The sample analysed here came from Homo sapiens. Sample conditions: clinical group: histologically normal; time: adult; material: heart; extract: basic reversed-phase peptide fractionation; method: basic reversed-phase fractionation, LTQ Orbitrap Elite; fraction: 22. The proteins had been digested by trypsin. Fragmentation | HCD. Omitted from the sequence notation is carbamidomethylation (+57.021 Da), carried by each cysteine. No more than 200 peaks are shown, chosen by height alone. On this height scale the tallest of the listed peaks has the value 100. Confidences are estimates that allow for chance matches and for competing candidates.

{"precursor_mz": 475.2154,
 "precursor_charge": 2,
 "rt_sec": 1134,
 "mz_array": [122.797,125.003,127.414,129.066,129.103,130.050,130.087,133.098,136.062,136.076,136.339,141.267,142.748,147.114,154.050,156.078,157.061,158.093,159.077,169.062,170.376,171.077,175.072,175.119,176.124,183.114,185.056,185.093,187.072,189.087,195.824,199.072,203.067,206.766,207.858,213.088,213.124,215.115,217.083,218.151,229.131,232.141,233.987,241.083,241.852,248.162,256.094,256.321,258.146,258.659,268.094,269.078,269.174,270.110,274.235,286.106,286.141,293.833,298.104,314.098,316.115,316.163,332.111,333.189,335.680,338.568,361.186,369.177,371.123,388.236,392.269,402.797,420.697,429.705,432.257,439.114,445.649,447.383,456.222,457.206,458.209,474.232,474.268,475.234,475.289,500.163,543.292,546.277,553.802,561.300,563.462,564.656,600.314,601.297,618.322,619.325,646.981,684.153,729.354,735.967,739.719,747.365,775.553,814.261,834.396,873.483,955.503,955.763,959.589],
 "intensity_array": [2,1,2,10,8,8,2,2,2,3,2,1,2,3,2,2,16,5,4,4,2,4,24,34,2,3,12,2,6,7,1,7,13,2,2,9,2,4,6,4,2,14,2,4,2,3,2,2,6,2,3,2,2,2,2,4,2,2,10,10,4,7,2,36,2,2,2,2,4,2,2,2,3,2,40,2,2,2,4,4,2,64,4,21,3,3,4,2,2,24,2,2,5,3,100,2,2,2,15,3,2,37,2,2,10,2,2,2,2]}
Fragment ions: 175.119: y(1) +R; 232.141: y(2) +G; 333.189: y(3) +T; 432.257: y(4) +V; 561.300: y(5) +E; 618.322: y(6) +G; 747.365: y(7) +E; 834.396: y(8) +S; 203.067: b(2) +N(deam)S; 332.111: b(3) +E; 158.093: y(1)-NH3; 215.115: y(2)-NH3; 316.163: y(3)-NH3; 543.292: y(5)-H2O; 600.314: y(6)-H2O; 601.297: y(6)-NH3; 729.354: y(7)-H2O; 185.056: b(2)-H2O; 314.098: b(3)-H2O; 371.123: b(4)-H2O; 500.163: b(5)-H2O; 175.072: a(2); 159.077: internal TG; 169.062: internal EG-H2O; 187.072: internal EG; 189.087: internal SE-CO; 199.072: internal SE-H2O; 217.083: internal SE; 258.146: internal VTG; 286.141: internal GEV; 298.104: internal EGE-H2O; 316.115: internal EGE; 176.124: y(1)+i; 619.325: y(6)+i
Candidate peptides:
1. N(deam)SEGEVTGR: very high
Chemical formula: C36H60N12O18
Calculated mass: 948.4149 Da
Error: +1.5 ppm
Matched intensity: 62%
Backbone bonds with an ion: 8 of 8
Taxon: Homo sapiens
Order not fixed by the main ion series: none